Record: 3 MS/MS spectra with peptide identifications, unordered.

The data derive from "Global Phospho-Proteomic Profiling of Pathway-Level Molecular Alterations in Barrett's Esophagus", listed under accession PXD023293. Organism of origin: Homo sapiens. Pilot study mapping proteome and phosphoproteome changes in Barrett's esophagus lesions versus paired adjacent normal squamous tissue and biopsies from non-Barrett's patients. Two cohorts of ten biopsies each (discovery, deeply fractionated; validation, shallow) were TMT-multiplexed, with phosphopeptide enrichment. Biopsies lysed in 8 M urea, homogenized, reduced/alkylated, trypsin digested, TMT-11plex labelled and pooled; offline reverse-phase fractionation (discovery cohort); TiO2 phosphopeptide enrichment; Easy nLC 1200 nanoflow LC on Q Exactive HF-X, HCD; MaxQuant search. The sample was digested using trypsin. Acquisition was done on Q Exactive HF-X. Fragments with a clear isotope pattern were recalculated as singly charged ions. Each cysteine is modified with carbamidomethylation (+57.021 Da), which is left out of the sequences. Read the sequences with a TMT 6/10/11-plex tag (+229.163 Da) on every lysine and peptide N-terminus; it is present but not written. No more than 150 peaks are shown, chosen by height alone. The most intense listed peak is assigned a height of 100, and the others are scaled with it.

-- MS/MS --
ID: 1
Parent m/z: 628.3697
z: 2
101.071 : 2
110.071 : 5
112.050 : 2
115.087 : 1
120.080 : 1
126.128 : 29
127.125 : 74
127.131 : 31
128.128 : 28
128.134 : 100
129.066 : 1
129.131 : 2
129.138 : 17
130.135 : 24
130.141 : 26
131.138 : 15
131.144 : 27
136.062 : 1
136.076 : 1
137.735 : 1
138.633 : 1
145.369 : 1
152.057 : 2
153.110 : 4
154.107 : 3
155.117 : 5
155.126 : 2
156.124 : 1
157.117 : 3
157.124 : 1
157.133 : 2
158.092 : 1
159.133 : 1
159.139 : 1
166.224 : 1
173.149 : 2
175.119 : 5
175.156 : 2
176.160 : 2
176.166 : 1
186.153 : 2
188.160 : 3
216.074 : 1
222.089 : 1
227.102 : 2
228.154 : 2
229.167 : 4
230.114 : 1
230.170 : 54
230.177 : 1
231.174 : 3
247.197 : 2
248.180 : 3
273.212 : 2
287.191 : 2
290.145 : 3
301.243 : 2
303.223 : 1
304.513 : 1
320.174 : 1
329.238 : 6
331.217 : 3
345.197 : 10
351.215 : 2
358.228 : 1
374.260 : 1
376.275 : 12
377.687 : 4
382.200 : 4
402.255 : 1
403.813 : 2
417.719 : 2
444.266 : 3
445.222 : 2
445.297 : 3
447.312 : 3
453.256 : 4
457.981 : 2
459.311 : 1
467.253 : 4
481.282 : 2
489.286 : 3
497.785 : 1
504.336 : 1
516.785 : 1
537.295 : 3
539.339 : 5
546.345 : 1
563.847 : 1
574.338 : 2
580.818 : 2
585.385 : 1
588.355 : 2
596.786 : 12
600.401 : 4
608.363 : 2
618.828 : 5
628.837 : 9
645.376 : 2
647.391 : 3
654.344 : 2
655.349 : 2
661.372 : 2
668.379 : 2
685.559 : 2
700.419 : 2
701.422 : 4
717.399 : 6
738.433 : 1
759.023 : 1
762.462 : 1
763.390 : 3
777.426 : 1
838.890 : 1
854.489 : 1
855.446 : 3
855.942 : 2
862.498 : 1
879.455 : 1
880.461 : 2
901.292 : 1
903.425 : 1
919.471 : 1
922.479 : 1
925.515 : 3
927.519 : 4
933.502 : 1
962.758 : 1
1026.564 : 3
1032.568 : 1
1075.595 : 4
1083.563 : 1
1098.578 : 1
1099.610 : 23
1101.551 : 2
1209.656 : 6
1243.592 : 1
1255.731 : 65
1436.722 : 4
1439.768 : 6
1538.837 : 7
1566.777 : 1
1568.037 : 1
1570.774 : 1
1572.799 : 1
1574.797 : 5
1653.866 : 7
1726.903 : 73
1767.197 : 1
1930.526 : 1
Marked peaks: y1 at 376.28, y2 at 539.34, y3 at 668.38, y5 at 854.49, y6 at 925.52, b1 at 331.22, b2 at 402.26, b3 at 489.29, b4 at 588.36, b5 at 717.40, b6 at 880.46, a1 at 303.22, a2 at 374.26, precursor at 1255.73, Y immonium at 136.08, cleaved tag at 230.17, tag reporter at 126.13, tag reporter at 127.13, tag reporter at 127.13, tag reporter at 128.13, tag reporter at 128.13, tag reporter at 129.13, tag reporter at 129.14, tag reporter at 130.14, tag reporter at 130.14, tag reporter at 131.14, tag reporter at 131.14, cleaved tag iso1 at 231.17
Call: TASVEYK [90%]
Mods: only the fixed ones
Intensity explained: 59%
From protein: Sphingomyelin phosphodiesterase 3 (SMPD3, Q9NY59)
Location: 207-213

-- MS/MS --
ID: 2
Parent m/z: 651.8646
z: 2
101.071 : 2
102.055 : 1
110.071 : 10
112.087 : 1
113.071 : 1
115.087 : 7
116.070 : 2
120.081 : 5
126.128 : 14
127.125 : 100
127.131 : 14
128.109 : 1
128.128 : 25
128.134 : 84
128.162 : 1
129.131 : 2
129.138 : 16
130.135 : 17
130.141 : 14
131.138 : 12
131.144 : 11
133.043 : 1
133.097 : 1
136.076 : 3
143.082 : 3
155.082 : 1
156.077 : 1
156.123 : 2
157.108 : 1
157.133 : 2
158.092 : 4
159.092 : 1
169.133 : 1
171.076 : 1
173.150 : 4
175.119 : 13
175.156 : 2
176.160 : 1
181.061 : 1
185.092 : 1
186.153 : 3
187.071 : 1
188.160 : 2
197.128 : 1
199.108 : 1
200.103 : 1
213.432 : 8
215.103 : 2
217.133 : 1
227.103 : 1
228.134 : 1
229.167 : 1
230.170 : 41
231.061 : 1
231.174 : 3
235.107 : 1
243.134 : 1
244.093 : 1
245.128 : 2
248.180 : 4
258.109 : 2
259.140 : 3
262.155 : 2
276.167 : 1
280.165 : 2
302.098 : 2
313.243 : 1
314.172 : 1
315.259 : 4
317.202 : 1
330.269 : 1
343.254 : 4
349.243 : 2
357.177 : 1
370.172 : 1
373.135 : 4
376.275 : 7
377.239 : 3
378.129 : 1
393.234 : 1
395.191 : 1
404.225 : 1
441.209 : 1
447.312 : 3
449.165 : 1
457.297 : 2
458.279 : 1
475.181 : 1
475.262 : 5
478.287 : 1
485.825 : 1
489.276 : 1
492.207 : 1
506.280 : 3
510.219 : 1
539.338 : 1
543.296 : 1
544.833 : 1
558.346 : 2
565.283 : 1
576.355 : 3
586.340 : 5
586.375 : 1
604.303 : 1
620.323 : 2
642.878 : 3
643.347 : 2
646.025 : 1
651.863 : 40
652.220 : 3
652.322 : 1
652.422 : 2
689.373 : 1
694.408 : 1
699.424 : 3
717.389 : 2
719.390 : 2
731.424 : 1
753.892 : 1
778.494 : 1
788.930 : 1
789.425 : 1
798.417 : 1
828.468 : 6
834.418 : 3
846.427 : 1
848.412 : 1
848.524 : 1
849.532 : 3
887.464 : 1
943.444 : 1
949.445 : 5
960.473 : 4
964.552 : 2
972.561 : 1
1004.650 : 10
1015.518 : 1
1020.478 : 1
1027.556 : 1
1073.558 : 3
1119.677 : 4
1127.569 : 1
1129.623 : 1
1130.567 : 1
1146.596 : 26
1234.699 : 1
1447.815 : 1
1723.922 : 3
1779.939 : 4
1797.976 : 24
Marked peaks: y1 at 175.12, y2 at 276.17, y3 at 404.23, y4 at 475.26, y5 at 604.30, y6 at 717.39, y7 at 846.43, y8 at 960.47, b1 at 343.25, b2 at 457.30, b3 at 586.34, b4 at 699.42, b5 at 828.47, b7 at 1027.56, y1-H2O at 157.11, y1-NH3 at 158.09, y2-NH3 at 259.14, y8-NH3 at 943.44, a1 at 315.26, a3 at 558.35, precursor-NH3^2+ at 643.35, precursor^2+ at 651.86, Q immonium at 101.07, E immonium at 102.06, R-NH3 immonium at 112.09, cleaved tag at 230.17, tag reporter at 126.13, tag reporter at 127.13, tag reporter at 127.13, tag reporter at 128.13, tag reporter at 128.13, tag reporter at 129.13, tag reporter at 129.14, tag reporter at 130.14, tag reporter at 130.14, tag reporter at 131.14, tag reporter at 131.14, cleaved tag iso1 at 231.17
Call: LNELEAQTR [99%]
Mods: only the fixed ones
Intensity explained: 66%

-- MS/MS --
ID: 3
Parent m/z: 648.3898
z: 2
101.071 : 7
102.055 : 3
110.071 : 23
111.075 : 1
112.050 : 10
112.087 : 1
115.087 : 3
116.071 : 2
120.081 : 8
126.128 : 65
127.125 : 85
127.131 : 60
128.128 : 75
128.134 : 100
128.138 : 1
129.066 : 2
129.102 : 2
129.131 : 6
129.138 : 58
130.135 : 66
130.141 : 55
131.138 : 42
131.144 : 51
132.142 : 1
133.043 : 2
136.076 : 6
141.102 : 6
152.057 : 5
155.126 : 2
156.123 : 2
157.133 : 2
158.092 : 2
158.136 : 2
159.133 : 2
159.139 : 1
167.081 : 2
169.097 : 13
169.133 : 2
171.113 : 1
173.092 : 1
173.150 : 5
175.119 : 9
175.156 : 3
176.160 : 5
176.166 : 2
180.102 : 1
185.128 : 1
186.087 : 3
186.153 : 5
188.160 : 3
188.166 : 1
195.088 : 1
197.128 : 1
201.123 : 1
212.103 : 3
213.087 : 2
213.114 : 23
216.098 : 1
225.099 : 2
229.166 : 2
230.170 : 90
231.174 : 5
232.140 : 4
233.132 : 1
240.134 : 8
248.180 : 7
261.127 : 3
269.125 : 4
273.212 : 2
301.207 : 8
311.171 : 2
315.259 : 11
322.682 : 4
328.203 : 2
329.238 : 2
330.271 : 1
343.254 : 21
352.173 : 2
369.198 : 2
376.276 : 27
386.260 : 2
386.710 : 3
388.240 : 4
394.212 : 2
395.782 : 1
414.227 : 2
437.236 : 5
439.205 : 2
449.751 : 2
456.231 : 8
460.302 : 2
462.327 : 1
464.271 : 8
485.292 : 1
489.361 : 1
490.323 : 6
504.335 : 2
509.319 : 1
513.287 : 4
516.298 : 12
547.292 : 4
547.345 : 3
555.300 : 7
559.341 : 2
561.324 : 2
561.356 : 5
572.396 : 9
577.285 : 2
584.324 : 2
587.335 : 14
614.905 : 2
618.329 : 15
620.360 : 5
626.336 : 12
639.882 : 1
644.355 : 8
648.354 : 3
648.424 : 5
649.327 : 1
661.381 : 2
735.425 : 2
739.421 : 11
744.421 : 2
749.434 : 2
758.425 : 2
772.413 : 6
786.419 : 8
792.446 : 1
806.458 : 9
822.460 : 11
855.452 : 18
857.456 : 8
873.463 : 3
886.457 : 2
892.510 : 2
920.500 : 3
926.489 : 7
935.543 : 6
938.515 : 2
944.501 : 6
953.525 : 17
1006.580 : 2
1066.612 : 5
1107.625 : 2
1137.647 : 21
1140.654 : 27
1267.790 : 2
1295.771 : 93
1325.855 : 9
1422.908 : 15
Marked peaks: y1 at 376.28, y2 at 504.34, y3 at 561.36, y5 at 749.43, y6 at 806.46, y7 at 953.53, b1 at 343.25, b2 at 490.32, b3 at 547.35, b5 at 735.43, b6 at 792.45, b7 at 920.50, a1 at 315.26, a2 at 462.33, a7 at 892.51, precursor-NH3^2+ at 639.88, precursor at 1295.77, Q immonium at 101.07, F immonium at 120.08, cleaved tag at 230.17, tag reporter at 126.13, tag reporter at 127.13, tag reporter at 127.13, tag reporter at 128.13, tag reporter at 128.13, tag reporter at 128.14, tag reporter at 129.13, tag reporter at 129.14, tag reporter at 130.14, tag reporter at 130.14, tag reporter at 131.14, tag reporter at 131.14, tag reporter iso1 at 132.14, cleaved tag iso1 at 231.17
Call: LFGTSGQK [90%]
Mods: only the fixed ones
Intensity explained: 64%
From protein: Epidermal growth factor receptor (EGFR, P00533)
Location: 480-487